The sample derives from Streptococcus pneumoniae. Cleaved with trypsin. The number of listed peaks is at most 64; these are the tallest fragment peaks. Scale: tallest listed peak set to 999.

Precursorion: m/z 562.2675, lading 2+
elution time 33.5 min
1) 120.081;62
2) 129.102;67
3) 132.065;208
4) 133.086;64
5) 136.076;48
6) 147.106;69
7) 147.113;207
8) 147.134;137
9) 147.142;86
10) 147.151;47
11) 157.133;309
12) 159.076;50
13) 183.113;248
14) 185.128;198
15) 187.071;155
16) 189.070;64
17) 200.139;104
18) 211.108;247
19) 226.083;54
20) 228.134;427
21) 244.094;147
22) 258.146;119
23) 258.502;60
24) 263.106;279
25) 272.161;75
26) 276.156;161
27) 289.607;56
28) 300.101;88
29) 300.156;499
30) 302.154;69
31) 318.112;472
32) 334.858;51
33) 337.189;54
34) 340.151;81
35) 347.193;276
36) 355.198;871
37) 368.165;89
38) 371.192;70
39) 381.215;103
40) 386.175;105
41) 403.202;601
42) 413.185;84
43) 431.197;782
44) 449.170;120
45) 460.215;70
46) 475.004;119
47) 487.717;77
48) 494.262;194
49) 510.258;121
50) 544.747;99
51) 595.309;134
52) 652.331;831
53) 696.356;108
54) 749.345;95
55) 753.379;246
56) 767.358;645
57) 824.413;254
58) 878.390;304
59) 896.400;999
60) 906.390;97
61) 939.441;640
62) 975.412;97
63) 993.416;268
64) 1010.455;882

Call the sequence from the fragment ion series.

Since the precursor at m/z 562.2675 has charge 2+, its neutral mass is 1122.520 Da.

y series, reading in from the C-terminus, initial value water plus a proton (19.018):
y1 147.113: +128.095 = K
y2 276.156: +129.043 = E
y3 347.193: +71.037 = A
y4 494.262: +147.069 = F
y5 595.309: +101.047 = T
y6 652.331: +57.022 = G
y7 767.358: +115.027 = D
y8 896.400: +129.042 = E
The gap from the last y ion to the whole peptide (MH+) is 227.13, which corresponds to a gap that could be A + R, or L/I + N, or Q + V

Sequence with mass gaps: {227.13}EDGTFAEK.

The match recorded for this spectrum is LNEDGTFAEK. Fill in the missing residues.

- LN: calculated 227.127, observed 227.13
Calculated mass 1122.519 Da; observed 1122.520 Da.

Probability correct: 0.99
Explained peaks:
* 147.113 = y1
* 276.156 = y2
* 347.193 = y3
* 494.262 = y4
* 595.309 = y5
* 652.331 = y6
* 767.358 = y7
* 896.400 = y8
* 228.134 = b2
* 129.102 = y1-H2O
* 258.146 = y2-H2O
* 749.345 = y7-H2O
* 878.390 = y8-H2O
* 993.416 = y9-NH3
* 211.108 = b2-NH3
* 340.151 = b3-NH3
* 200.139 = a2
* 159.076 = int. GT
* 226.083 = int. NE-H2O
* 244.094 = int. NE
* 120.081 = F immonium
Probable second peptide in the scan: IADAGSVEYAK [z=2] - b2 185.128, b3 300.156, b4 371.192, y3 381.215, y4 510.258, y6 696.356, y7 753.379, y8 824.413, y9 939.441